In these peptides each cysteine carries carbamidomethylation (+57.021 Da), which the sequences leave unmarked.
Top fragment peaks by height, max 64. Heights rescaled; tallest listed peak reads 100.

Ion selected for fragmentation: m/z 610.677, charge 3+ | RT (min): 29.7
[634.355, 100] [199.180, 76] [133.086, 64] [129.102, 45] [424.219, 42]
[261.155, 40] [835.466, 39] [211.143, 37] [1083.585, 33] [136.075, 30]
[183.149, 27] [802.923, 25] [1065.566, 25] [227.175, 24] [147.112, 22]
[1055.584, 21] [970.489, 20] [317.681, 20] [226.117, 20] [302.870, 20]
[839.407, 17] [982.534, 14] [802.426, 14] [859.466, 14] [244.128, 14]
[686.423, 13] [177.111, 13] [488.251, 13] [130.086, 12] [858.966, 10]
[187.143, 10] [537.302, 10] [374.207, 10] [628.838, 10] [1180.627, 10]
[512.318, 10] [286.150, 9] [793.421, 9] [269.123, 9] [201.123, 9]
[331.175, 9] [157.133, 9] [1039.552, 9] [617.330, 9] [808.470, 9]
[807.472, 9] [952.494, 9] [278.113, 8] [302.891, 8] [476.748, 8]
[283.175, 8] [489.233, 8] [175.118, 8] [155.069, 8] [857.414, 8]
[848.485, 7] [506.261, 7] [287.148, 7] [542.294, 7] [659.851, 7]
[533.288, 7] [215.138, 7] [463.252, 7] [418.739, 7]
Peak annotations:
| m/z | ion |
|---|---|
| 129.102 | y1-H2O |
| 130.086 | y1-NH3 |
| 136.075 | immonium Y |
| 147.112 | y1 |
| 183.149 | internal LP-CO |
| 187.143 | internal TL-CO |
| 199.180 | a2 |
| 211.143 | internal LP |
| 215.138 | internal TL |
| 227.175 | b2 |
| 244.128 | y2-NH3 |
| 261.155 | y2 |
| 278.113 | internal YN |
| 286.150 | internal ER |
| 317.681 | y5^2+ |
| 374.207 | internal PLY |
| 424.219 | y3 |
| 488.251 | internal PLYN |
| 512.318 | b4 |
| 533.288 | b9-H2O^2+ |
| 537.302 | y4 |
| 542.294 | b9^2+ |
| 617.330 | y5-NH3 |
| 634.355 | y5 |
| 659.851 | y11^2+ |
| 793.421 | y13-H2O^2+ |
| 802.426 | y13^2+ |
| 802.923 | y13^2+ M+1 |
| 807.472 | a7 |
| 808.470 | a7 M+1 |
| 835.466 | b7 |
| 848.485 | y7 |
| 858.966 | y14^2+ |
| 859.466 | y14^2+ M+1 |
| 982.534 | b8 |
| 1055.584 | a9 |
| 1065.566 | b9-H2O |
| 1083.585 | b9 |
Candidate peptides:
- LLERPPEFTLPLYNK - near certain, 99%
Modifications: none; Chemical formula: C87H136N20O23; Source protein: Titin (Ttn, A2ASS6); Position in protein: 33473-33487; Taxon: Mus musculus; Measured neutral mass: 1829.009 Da; Order not fixed by the main ion series: E3-R4, P5-E7

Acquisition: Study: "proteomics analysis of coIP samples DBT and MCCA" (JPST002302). Organism: Mus musculus. Recorded for this sample: treatment: anti-MCCA antibody pull-down. Digest: trypsin. Note that the data were acquired on Q Exactive with HCD fragmentation.